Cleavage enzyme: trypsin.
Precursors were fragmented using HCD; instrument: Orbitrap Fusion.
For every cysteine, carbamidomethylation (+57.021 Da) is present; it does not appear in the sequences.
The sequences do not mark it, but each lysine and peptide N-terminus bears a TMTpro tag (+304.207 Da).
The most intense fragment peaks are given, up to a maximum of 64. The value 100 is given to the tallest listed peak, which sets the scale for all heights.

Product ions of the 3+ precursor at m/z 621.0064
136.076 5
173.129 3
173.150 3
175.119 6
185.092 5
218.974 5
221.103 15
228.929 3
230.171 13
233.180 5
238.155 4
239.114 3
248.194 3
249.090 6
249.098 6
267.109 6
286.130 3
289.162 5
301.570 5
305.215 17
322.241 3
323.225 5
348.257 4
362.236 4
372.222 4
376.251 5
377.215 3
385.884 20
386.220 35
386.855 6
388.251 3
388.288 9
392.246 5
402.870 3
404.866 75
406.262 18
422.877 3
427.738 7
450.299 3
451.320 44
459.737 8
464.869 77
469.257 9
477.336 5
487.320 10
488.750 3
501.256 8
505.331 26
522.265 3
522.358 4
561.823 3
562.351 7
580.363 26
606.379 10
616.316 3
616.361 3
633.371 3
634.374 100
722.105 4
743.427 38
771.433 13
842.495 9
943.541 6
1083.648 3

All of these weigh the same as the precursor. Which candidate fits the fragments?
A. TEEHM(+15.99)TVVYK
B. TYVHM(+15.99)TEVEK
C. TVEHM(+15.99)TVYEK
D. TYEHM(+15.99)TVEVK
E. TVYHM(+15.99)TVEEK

C, which is TVEHM(+15.99)TVYEK.

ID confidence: 0.99
What each peak is: Y immonium (136.076); int. EH-CO (239.114); int. M(+15.99)T (249.090); int. EH-H2O (249.098); int. EH (267.109); whole tag (305.215); b(4)-H2O²⁺ (377.215); b(4)²⁺ (386.220); b(1) (406.262); y(1) (451.320); b(5)²⁺ (459.737); a(2) (477.336); b(2)-H2O (487.320); b(6)-H2O²⁺ (501.256); b(2) (505.331); y(2)-H2O (562.351); y(2) (580.363); a(3) (606.379); b(3)-H2O (616.361); b(3) (634.374); y(3) (743.427); b(4) (771.433); y(4) (842.495); y(5) (943.541)